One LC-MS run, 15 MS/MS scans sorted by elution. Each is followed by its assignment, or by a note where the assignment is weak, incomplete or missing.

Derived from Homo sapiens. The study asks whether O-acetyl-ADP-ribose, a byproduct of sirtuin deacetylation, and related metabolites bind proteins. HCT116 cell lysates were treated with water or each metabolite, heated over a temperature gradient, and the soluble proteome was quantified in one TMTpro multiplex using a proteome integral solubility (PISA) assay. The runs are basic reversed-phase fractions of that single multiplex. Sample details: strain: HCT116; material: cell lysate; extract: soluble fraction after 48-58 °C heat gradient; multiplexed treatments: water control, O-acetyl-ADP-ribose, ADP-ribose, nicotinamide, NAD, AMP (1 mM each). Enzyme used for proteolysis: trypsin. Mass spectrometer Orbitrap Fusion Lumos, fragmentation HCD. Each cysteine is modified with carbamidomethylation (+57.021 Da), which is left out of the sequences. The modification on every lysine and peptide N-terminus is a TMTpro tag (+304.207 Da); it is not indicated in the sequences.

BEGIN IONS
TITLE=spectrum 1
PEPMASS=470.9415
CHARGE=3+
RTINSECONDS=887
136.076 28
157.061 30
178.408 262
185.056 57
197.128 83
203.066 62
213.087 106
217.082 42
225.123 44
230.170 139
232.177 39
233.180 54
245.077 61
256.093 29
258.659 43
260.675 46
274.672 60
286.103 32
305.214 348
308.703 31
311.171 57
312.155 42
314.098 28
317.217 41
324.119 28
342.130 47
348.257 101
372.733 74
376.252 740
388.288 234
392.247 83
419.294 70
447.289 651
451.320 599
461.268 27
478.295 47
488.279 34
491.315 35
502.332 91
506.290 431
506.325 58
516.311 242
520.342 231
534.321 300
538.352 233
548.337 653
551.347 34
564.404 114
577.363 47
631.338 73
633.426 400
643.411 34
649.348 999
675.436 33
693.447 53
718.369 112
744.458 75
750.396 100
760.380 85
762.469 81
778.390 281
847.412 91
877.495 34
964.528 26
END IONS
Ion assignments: 185.056 [internal-SD-H2O], 203.066 [internal-SD], 217.082 [internal-DE-CO], 245.077 [internal-DE], 260.675 [y2^2+], 305.214 [cleaved tag], 308.703 [y3-NH3^2+], 312.155 [internal-ELS[Dehydrated]], 317.217 [y3^2+], 348.257 [a1], 372.733 [y4-H2O^2+], 376.252 [b1], 419.294 [a2], 447.289 [b2], 451.320 [y1], 502.332 [y2-H2O], 506.325 [a3], 516.311 [b3-H2O], 520.342 [y2], 534.321 [b3], 631.338 [b4-H2O], 633.426 [y3], 649.348 [b4], 744.458 [y4-H2O], 750.396 [a5], 760.380 [b5-H2O], 762.469 [y4], 778.390 [b5], 877.495 [y5], 964.528 [y6]
First choice: AASDELS[Dehydrated]K
ID confidence: good, 90%
Modified residues: dehydration on S7; Precursor error: +1.1 ppm; Bonds covered: 7 of 7

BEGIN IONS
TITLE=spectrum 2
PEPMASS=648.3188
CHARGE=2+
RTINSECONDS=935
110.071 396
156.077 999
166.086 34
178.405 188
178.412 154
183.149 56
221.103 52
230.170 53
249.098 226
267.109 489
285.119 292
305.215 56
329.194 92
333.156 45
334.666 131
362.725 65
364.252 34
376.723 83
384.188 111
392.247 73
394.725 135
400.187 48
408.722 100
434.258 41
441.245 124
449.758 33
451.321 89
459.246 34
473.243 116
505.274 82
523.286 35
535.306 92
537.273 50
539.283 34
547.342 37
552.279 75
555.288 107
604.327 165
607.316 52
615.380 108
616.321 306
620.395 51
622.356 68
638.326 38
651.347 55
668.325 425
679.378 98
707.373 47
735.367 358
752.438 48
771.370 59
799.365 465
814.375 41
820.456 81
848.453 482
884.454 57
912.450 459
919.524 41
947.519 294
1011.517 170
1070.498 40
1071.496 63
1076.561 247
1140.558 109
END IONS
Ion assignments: 110.071 [imm(H)], 156.077 [y1], 267.109 [y2-H2O], 285.119 [y2], 305.215 [cleaved tag], 364.252 [a1], 384.188 [y3], 392.247 [b1], 473.243 [internal-EMLV], 539.283 [b2], 604.327 [b3-CH4SO], 616.321 [parent-CH4SO^2+], 668.325 [b3], 735.367 [b4-CH4SO], 771.370 [a4], 799.365 [b4], 848.453 [b5-CH4SO], 884.454 [a5], 912.450 [b5], 947.519 [b6-CH4SO], 1011.517 [b6], 1076.561 [b7-CH4SO], 1140.558 [b7]
First choice: SM[Oxidation]EMLVEH
ID confidence: firm, 99%
Modified residues: oxidation on M2; Precursor error: +0.7 ppm; Bonds covered: 7 of 7

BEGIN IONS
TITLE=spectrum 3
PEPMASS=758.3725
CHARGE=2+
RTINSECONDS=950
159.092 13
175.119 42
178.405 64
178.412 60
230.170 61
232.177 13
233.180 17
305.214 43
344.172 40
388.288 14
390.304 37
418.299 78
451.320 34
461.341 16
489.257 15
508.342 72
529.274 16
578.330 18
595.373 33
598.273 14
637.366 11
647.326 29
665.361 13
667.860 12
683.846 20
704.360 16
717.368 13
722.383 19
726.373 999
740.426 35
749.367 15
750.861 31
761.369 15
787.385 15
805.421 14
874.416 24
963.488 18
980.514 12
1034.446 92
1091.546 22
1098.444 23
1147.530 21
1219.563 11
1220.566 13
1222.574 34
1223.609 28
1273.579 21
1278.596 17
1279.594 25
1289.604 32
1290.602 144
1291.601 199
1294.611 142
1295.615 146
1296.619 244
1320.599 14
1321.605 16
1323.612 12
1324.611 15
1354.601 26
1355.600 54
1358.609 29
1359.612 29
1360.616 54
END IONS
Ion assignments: 159.092 [imm(W)], 175.119 [y1], 305.214 [cleaved tag], 344.172 [y2-NH3], 390.304 [a1], 418.299 [b1], 489.257 [y3], 578.330 [b2], 637.366 [a3], 647.326 [y5], 665.361 [b3], 722.383 [b4], 726.373 [parent-CH4SO^2+], 749.367 [parent-H2O^2+], 787.385 [y7-CH4SO], 805.421 [b5-CH4SO], 874.416 [y8-CH4SO], 963.488 [b7-CH4SO], 1034.446 [y9-CH4SO], 1091.546 [b8-CH4SO], 1098.444 [y9], 1323.612 [b9-H2O], 1324.611 [b9-H2O isotope]
First choice: ICSGM[Oxidation]GTQWR
ID confidence: good, 85%
Modified residues: oxidation on M5; Precursor error: +0.7 ppm; Bonds covered: 7 of 9

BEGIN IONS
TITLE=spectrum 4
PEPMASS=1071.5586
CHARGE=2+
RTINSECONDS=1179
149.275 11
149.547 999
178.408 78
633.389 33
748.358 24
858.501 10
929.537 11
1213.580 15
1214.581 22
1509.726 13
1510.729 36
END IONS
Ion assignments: 633.389 [b3], 748.358 [y8], 858.501 [b5], 929.537 [b6], 1213.580 [y13], 1214.581 [y13 isotope], 1509.726 [y16]
First choice: SLQPQAPGPVDGTASAEGR
ID confidence: tentative, 60%

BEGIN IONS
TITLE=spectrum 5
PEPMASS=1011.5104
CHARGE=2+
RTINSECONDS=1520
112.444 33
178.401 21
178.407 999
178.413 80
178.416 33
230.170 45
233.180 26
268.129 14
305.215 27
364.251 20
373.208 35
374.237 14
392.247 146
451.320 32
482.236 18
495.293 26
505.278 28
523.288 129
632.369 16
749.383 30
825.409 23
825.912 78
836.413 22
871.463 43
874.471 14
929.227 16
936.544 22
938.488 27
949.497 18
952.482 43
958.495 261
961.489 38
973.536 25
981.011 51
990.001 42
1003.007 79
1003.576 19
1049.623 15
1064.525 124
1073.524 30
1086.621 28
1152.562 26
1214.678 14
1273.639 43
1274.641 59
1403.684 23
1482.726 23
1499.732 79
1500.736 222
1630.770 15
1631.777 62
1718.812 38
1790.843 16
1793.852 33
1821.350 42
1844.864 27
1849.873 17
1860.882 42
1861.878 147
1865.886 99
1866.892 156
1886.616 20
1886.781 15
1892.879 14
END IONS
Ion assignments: 305.215 [cleaved tag], 364.251 [a1], 373.208 [y4], 392.247 [b1], 495.293 [a2], 505.278 [b2-H2O], 523.288 [b2], 749.383 [b4], 825.409 [b13^2+], 836.413 [b5], 871.463 [y9], 949.497 [b6], 958.495 [y10], 1064.525 [b7], 1073.524 [y11], 1273.639 [y13], 1274.641 [y13 isotope], 1499.732 [y15], 1630.770 [y16]
First choice: SMPESLDSPTSGRPGVT
ID confidence: firm, 99%
Modified residues: only the fixed ones; Precursor error: +0.1 ppm; Bonds covered: 8 of 16

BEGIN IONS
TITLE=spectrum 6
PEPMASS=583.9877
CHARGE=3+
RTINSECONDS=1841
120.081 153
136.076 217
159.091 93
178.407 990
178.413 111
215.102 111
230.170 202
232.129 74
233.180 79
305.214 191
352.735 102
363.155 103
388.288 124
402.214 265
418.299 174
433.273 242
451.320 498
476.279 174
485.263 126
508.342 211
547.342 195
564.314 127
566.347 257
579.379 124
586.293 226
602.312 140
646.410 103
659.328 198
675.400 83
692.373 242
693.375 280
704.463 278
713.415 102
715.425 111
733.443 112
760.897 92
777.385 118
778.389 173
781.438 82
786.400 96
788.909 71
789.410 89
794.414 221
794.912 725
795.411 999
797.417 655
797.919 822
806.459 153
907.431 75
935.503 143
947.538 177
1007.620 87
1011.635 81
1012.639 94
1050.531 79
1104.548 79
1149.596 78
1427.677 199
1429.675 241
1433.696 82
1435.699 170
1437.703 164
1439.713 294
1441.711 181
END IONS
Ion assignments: 305.214 [cleaved tag], 402.214 [y4^2+], 418.299 [b1], 451.320 [y1], 547.342 [b2], 579.379 [y2], 602.312 [y8^2+], 646.410 [b3], 715.425 [b4-H2O], 733.443 [b4], 786.400 [y4-NH3], 947.538 [b6], 1104.548 [y7]
First choice: LEVSVDSDQK with a sodium ion in place of a proton (+21.982 Da) (unlocalised)
ID confidence: good, 90%

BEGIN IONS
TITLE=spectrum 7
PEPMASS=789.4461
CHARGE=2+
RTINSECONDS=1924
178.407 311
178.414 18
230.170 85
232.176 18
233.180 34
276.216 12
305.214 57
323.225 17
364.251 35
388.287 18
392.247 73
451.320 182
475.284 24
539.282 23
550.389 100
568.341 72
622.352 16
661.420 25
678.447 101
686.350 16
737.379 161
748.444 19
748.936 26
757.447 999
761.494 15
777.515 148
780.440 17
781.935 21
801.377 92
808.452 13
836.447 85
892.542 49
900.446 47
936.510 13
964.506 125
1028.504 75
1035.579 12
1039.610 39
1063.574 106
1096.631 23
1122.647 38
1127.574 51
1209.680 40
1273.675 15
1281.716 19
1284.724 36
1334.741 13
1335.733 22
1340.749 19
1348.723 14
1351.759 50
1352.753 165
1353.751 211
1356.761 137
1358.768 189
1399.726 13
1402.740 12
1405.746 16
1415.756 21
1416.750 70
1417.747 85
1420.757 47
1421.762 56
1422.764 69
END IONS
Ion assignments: 305.214 [cleaved tag], 364.251 [a1], 392.247 [b1], 451.320 [y1], 475.284 [b2-CH4SO], 539.282 [b2], 550.389 [y2], 622.352 [b3-CH4SO], 661.420 [y3-NH3], 678.447 [y3], 686.350 [b3], 737.379 [b4-CH4SO], 757.447 [parent-CH4SO^2+], 777.515 [y4], 780.440 [parent-H2O^2+], 801.377 [b4], 836.447 [b5-CH4SO], 892.542 [y5], 900.446 [b5], 964.506 [b6-CH4SO], 1028.504 [b6], 1039.610 [y6], 1063.574 [b7-CH4SO], 1122.647 [y7-CH4SO], 1127.574 [b7]
First choice: SM[Oxidation]FDVQVK
ID confidence: firm, 99%
Modified residues: oxidation on M2; Precursor error: -0.2 ppm; Bonds covered: 7 of 7

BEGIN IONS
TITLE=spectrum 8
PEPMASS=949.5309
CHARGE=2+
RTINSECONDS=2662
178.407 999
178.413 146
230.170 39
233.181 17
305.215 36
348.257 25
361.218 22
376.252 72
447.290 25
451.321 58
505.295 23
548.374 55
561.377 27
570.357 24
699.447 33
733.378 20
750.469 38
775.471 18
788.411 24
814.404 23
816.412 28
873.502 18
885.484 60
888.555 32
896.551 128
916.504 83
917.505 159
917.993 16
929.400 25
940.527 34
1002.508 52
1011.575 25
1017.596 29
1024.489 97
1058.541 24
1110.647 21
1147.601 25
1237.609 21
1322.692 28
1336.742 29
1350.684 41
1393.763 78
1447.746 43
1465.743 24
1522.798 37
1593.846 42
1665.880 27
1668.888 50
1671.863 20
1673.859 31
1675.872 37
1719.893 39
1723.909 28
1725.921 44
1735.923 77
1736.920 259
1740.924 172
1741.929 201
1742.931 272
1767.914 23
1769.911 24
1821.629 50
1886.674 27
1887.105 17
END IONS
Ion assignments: 305.215 [cleaved tag], 348.257 [a1], 376.252 [b1], 451.321 [y1], 505.295 [b2], 548.374 [y2], 788.411 [b5], 940.527 [parent-H2O^2+], 1011.575 [y6], 1024.489 [b7], 1110.647 [y7], 1237.609 [b9], 1322.692 [a10], 1336.742 [y9], 1350.684 [b10], 1393.763 [y10], 1447.746 [b11], 1522.798 [y11]
First choice: AEGPEVDVNLPK with a sodium ion in place of a proton (+21.982 Da) (unlocalised)
ID confidence: good, 90%

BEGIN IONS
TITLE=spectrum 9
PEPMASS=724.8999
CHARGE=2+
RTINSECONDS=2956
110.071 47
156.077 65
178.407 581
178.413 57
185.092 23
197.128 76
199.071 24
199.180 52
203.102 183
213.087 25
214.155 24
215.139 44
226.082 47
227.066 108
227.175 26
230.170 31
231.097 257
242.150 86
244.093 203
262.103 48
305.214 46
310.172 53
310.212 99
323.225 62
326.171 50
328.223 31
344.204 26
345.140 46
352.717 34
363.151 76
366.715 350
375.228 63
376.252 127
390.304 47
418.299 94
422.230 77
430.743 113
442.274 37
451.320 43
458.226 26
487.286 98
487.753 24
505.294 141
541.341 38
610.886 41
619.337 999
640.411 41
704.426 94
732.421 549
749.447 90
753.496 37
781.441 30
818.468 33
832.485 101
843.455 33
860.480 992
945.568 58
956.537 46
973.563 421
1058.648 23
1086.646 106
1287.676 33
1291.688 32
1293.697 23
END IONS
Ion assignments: 197.128 [internal-LT-H2O], 199.180 [internal-LL-CO], 203.102 [internal-TE-CO], 213.087 [internal-TE-H2O], 214.155 [internal-LQ-CO], 215.139 [internal-LT], 227.175 [internal-LL], 231.097 [internal-TE], 242.150 [internal-LQ], 244.093 [y2-H2O], 262.103 [y2], 305.214 [cleaved tag], 310.212 [internal-LLT-H2O], 328.223 [internal-LLT], 345.140 [y3-H2O], 363.151 [y3], 376.252 [b1], 458.226 [y4-H2O], 487.286 [b2-H2O], 505.294 [b2], 619.337 [b3], 704.426 [a4], 732.421 [b4], 832.485 [a5], 843.455 [b5-NH3], 860.480 [b5], 945.568 [a6], 956.537 [b6-NH3], 973.563 [b6], 1058.648 [a7], 1086.646 [b7]
First choice: AENLQLLTEN
ID confidence: firm, 99%
Modified residues: only the fixed ones; Precursor error: +0.6 ppm; Bonds covered: 8 of 9

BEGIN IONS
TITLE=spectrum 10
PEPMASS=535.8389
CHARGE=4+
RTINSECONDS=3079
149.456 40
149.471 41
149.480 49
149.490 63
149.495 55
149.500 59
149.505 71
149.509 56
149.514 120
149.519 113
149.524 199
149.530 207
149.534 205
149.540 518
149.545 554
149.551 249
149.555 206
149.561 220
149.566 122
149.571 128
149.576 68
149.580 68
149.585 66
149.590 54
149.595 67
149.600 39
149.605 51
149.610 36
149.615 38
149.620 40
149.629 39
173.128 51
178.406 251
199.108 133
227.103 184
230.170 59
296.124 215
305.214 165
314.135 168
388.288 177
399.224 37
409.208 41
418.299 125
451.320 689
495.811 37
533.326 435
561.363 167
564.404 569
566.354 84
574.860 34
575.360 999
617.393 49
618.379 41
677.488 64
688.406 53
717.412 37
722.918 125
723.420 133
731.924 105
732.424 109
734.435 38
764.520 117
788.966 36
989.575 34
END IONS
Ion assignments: 296.124 [internal-PES-H2O], 305.214 [cleaved tag], 314.135 [internal-PES], 418.299 [b1], 451.320 [y1], 495.811 [y6^2+], 533.326 [b2], 564.404 [y2], 566.354 [b5-H2O^2+], 575.360 [b5^2+], 617.393 [internal-PSK], 677.488 [y3], 688.406 [b7^2+], 717.412 [b4], 722.918 [b8-H2O^2+], 723.420 [b8-H2O^2+ isotope], 731.924 [b8^2+], 732.424 [internal-DPSK], 764.520 [y4]
First choice: IDPSKPESILK picked at isotope +1
ID confidence: firm, 99%
Modified residues: only the fixed ones; Bonds covered: 8 of 10

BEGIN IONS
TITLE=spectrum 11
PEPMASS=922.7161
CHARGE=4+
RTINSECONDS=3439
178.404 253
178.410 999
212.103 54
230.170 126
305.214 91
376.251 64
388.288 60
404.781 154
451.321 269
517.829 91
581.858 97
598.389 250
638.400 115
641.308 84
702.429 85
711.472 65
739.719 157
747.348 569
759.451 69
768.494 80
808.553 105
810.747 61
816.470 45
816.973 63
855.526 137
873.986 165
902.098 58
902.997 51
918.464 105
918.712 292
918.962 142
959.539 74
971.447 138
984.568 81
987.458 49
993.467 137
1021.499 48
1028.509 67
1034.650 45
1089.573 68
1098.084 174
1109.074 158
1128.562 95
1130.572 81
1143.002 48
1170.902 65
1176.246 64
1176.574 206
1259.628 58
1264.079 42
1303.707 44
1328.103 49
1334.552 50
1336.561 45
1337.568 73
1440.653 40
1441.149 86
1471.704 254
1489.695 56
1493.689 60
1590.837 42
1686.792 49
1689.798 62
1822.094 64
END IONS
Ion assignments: 305.214 [cleaved tag], 376.251 [b1], 404.781 [b2^2+], 451.321 [y1], 517.829 [b4^2+], 581.858 [b6^2+], 598.389 [y2], 638.400 [b7^2+], 641.308 [y8^2+], 702.429 [b8^2+], 711.472 [y3], 747.348 [y10^2+], 759.451 [b9^2+], 768.494 [y4], 808.553 [b2], 816.470 [b10^2+], 816.973 [b10^2+ isotope], 855.526 [y5], 873.986 [b11^2+], 918.464 [parent-NH3^4+], 918.712 [parent-NH3^4+ isotope], 918.962 [parent-NH3^4+ 2nd isotope], 971.447 [y14^2+], 984.568 [y6], 1034.650 [b4], 1089.573 [b15-NH3^2+], 1098.084 [b15^2+], 1143.002 [y17^2+], 1440.653 [y23^2+], 1441.149 [y23^2+ isotope], 1493.689 [y10]
First choice: AKPEGALQNNDGLYDPDCDESGLFK and a sodium ion in place of a proton (+21.982 Da), position not fixed by the fragments
ID confidence: good, 90%

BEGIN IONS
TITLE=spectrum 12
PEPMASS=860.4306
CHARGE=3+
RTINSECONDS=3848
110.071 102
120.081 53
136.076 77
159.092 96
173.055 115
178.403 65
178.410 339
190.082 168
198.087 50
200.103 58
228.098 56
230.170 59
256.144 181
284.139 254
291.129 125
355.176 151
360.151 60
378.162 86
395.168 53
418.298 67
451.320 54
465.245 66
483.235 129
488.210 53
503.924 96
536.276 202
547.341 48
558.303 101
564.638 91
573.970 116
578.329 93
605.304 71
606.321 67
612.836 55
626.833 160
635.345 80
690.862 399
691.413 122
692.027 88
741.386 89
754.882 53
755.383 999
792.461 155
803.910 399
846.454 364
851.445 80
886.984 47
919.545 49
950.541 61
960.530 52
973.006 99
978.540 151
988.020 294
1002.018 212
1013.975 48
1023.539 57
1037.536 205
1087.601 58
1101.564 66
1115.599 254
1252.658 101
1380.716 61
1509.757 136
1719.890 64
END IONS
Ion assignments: 110.071 [imm(H)], 159.092 [imm(W)], 173.055 [y2-NH3], 190.082 [y2], 200.103 [internal-AQ], 256.144 [internal-PW-CO], 284.139 [internal-PW], 291.129 [y3], 355.176 [internal-PWA], 360.151 [y4-H2O], 378.162 [y4], 395.168 [internal-HQE], 465.245 [b1], 483.235 [internal-PWAQ], 488.210 [y5-H2O], 558.303 [b6^2+], 578.329 [b2], 626.833 [b7^2+], 690.862 [b8^2+], 691.413 [b3], 755.383 [b9^2+], 792.461 [b4], 803.910 [b10^2+], 851.445 [b11-H2O^2+], 950.541 [a5], 960.530 [b5-H2O], 978.540 [b5], 1002.018 [b13^2+], 1037.536 [b14^2+], 1087.601 [a6], 1101.564 [b15^2+], 1115.599 [b6], 1252.658 [b7], 1380.716 [b8], 1509.757 [b9], 1719.890 [b11]
First choice: CILTWHHQEPLPWAQSTGN
ID confidence: firm, 99%
Modified residues: only the fixed ones; Precursor error: -0.5 ppm; Bonds covered: 16 of 18

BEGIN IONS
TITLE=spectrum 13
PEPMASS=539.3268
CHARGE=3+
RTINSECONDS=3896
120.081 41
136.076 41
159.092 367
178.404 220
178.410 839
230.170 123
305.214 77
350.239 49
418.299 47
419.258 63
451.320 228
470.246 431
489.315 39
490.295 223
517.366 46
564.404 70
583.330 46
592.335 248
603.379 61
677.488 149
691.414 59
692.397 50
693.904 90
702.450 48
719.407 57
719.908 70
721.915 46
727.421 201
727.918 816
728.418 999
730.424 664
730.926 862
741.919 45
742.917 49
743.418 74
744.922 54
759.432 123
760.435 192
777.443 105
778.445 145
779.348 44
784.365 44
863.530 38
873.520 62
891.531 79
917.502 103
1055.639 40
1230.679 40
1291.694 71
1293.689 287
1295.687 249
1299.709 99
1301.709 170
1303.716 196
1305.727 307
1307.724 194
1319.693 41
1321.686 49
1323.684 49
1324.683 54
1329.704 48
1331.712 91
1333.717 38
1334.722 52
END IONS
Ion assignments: 305.214 [cleaved tag], 419.258 [b1], 451.320 [y1], 490.295 [b2], 564.404 [y2], 677.488 [y3], 1055.639 [y7]
First choice: NAAGALDLLK with a sodium ion in place of a proton (+21.982 Da) (unlocalised)
ID confidence: tentative, 40%

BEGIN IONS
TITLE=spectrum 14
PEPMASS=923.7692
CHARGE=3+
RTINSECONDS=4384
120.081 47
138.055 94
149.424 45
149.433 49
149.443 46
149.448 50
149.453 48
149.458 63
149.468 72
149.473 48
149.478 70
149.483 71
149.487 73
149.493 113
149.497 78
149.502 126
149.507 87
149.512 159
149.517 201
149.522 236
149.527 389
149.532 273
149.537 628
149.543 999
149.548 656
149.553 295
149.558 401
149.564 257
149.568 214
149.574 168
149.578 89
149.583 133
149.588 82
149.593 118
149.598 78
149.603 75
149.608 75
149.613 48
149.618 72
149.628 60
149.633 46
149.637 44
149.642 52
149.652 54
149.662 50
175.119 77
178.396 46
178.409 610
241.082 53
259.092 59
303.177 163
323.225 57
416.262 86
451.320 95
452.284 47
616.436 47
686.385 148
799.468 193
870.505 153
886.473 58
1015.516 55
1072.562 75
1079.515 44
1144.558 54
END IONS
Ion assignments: 120.081 [imm(F)], 175.119 [y1], 303.177 [y3], 416.262 [y4], 452.284 [b1], 686.385 [b3], 799.468 [b4], 870.505 [b5], 886.473 [y9-CH4SO], 1015.516 [y10-CH4SO], 1072.562 [b7], 1079.515 [y10], 1144.558 [y11-CH4SO]
First choice: FSFLASDTEEEEENSSM[Oxidation]VLGAR picked at isotope +1
ID confidence: good, 90%
Modified residues: oxidation on M17; Bonds covered: 9 of 21

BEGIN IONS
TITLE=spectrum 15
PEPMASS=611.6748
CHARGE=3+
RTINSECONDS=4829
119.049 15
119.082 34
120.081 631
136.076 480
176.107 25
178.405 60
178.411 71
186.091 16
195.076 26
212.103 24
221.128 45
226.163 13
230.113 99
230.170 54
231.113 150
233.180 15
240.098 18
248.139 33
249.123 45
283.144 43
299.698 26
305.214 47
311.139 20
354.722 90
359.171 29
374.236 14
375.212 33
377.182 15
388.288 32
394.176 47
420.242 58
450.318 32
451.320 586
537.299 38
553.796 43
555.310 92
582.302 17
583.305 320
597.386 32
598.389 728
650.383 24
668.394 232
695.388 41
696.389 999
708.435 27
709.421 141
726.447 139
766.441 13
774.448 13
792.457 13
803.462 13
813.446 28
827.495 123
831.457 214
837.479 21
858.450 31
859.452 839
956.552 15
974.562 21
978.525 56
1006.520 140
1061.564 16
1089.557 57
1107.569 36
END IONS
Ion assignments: 120.081 [imm(F)], 136.076 [imm(Y)], 212.103 [internal-TQ-H2O], 221.128 [internal-FT-CO], 226.163 [y1^2+], 230.113 [internal-TQ], 231.113 [internal-FT-H2O], 249.123 [internal-FT], 283.144 [internal-YF-CO], 299.698 [y2^2+], 305.214 [cleaved tag], 311.139 [internal-YF], 359.171 [internal-FTQ-H2O], 377.182 [internal-FTQ], 420.242 [b1], 451.320 [y1], 555.310 [a2], 583.305 [b2], 598.389 [y2], 668.394 [a3], 696.389 [b3], 708.435 [y3-H2O], 709.421 [y3-NH3], 726.447 [y3], 827.495 [y4], 831.457 [a4], 859.452 [b4], 956.552 [y5-H2O], 974.562 [y5], 978.525 [a5], 1006.520 [b5], 1089.557 [b6-H2O], 1107.569 [b6]
First choice: S[Formyl]YLYFTQFK
ID confidence: good, 85%
Modified residues: formylation on S1; Precursor error: +1.1 ppm; Bonds covered: 8 of 8